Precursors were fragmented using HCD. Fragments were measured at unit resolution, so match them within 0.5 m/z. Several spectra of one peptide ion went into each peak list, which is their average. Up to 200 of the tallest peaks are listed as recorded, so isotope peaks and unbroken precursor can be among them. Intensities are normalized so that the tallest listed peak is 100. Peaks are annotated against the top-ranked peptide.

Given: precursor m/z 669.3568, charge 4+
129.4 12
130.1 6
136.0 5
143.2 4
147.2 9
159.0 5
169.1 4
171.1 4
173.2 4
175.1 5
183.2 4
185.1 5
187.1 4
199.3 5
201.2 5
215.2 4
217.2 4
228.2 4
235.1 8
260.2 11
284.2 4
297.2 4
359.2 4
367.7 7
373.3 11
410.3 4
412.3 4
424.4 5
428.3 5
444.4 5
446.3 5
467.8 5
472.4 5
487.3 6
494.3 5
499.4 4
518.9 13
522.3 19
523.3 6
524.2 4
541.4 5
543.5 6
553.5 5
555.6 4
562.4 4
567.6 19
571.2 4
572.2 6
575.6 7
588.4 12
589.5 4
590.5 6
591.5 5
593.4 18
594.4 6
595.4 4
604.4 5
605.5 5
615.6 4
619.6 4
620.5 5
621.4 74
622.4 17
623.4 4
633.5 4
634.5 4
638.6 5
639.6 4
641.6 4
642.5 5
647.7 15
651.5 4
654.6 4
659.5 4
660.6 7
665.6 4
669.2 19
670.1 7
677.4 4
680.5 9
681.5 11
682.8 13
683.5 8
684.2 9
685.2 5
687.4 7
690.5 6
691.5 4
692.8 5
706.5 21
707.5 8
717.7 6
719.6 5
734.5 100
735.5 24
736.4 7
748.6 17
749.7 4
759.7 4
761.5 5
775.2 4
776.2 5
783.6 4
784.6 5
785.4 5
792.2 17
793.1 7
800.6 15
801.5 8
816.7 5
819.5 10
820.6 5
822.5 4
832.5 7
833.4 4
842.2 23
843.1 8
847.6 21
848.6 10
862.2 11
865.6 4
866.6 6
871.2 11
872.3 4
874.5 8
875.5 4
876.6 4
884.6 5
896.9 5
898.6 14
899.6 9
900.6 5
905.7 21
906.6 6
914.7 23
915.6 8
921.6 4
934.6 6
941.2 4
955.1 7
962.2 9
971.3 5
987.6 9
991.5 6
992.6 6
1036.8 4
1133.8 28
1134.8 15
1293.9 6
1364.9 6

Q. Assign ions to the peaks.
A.
734.5 → b6
621.4 → b5
1133.8 → y11
735.5 → b6+i
914.7 → y18²⁺
905.7 → y18-H2O²⁺
847.6 → b7
706.5 → a6
522.3 → b4
567.6 → y11²⁺
622.4 → b5+i
748.6 → y14²⁺
792.2 → y15²⁺
1134.8 → y11+i
800.6 → y8
647.7 → y12²⁺
518.9 → y10²⁺
862.2 → y17-H2O²⁺
871.2 → y17²⁺
373.3 → y3
260.2 → y2
819.5 → a7
848.6 → b7+i
962.2 → y19-H2O²⁺
147.2 → y1
801.5 → y8+i
543.5 → y5
1364.9 → y13
1293.9 → y12
523.3 → b4+i
934.6 → b8
444.4 → y4
642.5 → y6
359.2 → b3
1036.8 → y10

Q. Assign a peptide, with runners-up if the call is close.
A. RDSYVLLSGTSMAC[+57.0215]PHVSAVVALLK - firm